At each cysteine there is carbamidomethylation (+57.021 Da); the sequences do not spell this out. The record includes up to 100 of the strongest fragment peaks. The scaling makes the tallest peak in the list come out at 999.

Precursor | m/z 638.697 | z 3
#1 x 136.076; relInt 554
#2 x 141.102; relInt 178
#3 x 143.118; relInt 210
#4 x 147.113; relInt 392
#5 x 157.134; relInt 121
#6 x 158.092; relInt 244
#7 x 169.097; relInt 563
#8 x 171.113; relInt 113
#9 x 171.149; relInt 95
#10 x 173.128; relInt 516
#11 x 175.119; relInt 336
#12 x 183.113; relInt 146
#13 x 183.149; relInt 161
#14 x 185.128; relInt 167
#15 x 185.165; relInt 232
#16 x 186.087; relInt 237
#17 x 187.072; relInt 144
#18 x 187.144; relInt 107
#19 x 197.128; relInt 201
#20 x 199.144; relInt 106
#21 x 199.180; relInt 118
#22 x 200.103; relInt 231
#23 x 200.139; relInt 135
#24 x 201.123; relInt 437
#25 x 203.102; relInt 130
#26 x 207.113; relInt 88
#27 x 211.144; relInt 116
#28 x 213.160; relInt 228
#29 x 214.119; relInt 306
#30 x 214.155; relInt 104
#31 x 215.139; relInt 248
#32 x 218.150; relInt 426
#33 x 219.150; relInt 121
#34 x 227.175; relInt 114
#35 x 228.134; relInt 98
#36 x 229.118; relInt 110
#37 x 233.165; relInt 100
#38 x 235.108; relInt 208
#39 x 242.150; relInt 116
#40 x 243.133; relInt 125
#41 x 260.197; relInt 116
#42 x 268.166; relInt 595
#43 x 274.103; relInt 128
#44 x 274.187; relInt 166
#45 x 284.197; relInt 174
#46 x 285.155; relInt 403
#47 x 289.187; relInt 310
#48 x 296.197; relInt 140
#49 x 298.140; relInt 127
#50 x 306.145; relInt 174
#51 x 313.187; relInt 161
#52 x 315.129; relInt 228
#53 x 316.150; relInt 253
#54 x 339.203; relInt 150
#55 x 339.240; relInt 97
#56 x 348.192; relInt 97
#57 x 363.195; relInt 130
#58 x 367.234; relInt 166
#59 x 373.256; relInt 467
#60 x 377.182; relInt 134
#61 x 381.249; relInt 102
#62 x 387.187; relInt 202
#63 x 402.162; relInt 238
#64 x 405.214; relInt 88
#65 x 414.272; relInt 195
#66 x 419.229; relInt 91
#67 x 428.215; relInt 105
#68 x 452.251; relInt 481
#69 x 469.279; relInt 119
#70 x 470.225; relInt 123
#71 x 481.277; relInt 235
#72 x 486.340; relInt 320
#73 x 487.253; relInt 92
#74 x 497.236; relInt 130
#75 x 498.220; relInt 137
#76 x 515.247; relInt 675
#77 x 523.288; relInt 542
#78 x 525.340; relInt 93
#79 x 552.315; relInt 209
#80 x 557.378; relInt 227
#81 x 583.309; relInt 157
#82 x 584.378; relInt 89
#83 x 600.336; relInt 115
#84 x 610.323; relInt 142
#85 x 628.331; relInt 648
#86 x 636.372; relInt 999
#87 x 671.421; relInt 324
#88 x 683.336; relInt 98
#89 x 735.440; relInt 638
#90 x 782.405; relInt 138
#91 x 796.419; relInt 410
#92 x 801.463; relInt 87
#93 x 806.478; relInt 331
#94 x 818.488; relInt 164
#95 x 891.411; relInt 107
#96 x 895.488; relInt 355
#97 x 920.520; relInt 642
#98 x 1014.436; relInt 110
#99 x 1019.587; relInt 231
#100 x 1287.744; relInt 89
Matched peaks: y1 +K = 147.113, y2 +A = 218.150, y3 +A = 289.187, y4 +Y = 452.251, y5 +A = 523.288, y6 +I = 636.372, y7 +V = 735.440, y8 +A = 806.478, y9 +N = 920.520, y10 +V = 1019.587, b2 +LS = 201.123, b3 +D = 316.150, b4 +A = 387.187, b5 +Q = 515.247, b6 +I = 628.331, b8 +PA = 796.419, b9 +V = 895.488, y2-H2O = 200.139, b2-H2O = 183.113, b3-H2O = 298.140, b5-H2O = 497.236, b5-NH3 = 498.220, b6-H2O = 610.323, a2 = 173.128, a5 = 487.253, a6 = 600.336, PA-CO internal = 141.102, AV-CO internal = 143.118, IA-CO internal = 157.134, NA-CO internal = 158.092, PA internal = 169.097, AV internal = 171.113, VV-CO internal = 171.149, IP-CO internal = 183.149, IA internal = 185.128, VI-CO internal = 185.165, NA internal = 186.087, DA internal = 187.072, VV internal = 199.144, AQ internal = 200.103, AY-CO internal = 207.113, IP internal = 211.144, VI internal = 213.160, VN internal = 214.119, QI-CO internal = 214.155, AY internal = 235.108, QI internal = 242.150, PAV internal = 268.166, SDA internal = 274.103, AVI internal = 284.197, VNA internal = 285.155, AYA internal = 306.145, AQI internal = 313.187, DAQ internal = 315.129, QIP internal = 339.203, IAY internal = 348.192, PAVV internal = 367.234, AYAA internal = 377.182, IPAV internal = 381.249, SDAQ internal = 402.162, IAYA internal = 419.229, DAQI internal = 428.215, PAVVN internal = 481.277, PAVVNA internal = 552.315, immonium Y = 136.076
Peptide: LSDAQIPAVVNAVIAYAAK
Certainty: near certain
Calculated monoisotopic mass: 1913.0622 Da
Explained intensity: 76%
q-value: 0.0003
From protein: Uncharacterized protein (Cthe_3065, A3DJY2)
Order taken from the database: L1-S2, P7-A8

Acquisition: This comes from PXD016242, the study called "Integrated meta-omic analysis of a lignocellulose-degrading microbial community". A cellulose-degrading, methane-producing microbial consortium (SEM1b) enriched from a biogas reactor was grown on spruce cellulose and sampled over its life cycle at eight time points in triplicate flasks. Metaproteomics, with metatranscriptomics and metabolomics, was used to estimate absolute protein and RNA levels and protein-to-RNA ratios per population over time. Sample conditions: organism: SEM1b microbial consortium (Ruminiclostridium thermocellum, Coprothermobacter proteolyticus, Methanothermobacter thermautotrophicus and others); material: cells from culture; medium: spruce cellulose medium; time: 23 h. For digestion, trypsin was used. Precursors were fragmented using HCD; instrument: Q Exactive.